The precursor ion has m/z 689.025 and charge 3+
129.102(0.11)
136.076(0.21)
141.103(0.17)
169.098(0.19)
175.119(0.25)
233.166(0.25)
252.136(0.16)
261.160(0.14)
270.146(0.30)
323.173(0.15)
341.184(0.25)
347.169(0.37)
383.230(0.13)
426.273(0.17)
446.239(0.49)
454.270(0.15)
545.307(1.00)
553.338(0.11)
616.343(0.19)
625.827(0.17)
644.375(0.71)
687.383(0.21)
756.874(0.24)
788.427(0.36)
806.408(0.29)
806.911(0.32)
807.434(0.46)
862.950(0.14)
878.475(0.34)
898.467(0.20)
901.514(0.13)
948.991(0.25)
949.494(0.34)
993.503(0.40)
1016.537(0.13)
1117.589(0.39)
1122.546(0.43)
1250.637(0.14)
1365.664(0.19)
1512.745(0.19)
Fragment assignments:
136.076	imm(Y)
141.103	a2
169.098	b2
175.119	y1
252.136	b3-H2O
270.146	b3
323.173	b4-H2O
341.184	b4
347.169	y3
383.230	int PTAI
426.273	a5
446.239	y4
454.270	b5
545.307	y5
553.338	b6
625.827	y11^2
644.375	y6
756.874	y13^2
806.408	y14^2
806.911	y14^2 isotope
807.434	y7
862.950	y15^2
878.475	y8
898.467	y16^2
948.991	y17^2
949.494	y17^2 isotope
993.503	y9
1122.546	y10
1250.637	y11
1365.664	y12
1512.745	y13
Leading candidate: APTAIVFDKEDAYVVVGDR
Confidence: 99%
Other possibilities: none found
PTMs: none; Molecular formula: C93H145N23O30; Theoretical neutral mass: 2064.0528 Da; Matched intensity: 82%; Bond coverage: 16 of 18; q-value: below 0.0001; Source protein: tRNA (guanine-N(7)-)-methyltransferase non-catalytic subunit (wdr-4, Q23232); Protein's organism: Caenorhabditis elegans; Neutral mass: 2064.053 Da; Residues whose order the peaks leave open: A1-P2, G17-D18

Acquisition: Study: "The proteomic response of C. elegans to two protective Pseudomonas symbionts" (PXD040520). The material is from Caenorhabditis elegans. Experimental condition: material: whole body; genotype: wild type; treatment: Pseudomonas lurida MYb11; time: 12 h post L4 (young adult); medium: peptone-free medium plates. Digestion enzyme: trypsin. Recorded with HCD fragmentation (instrument: Orbitrap Fusion Lumos).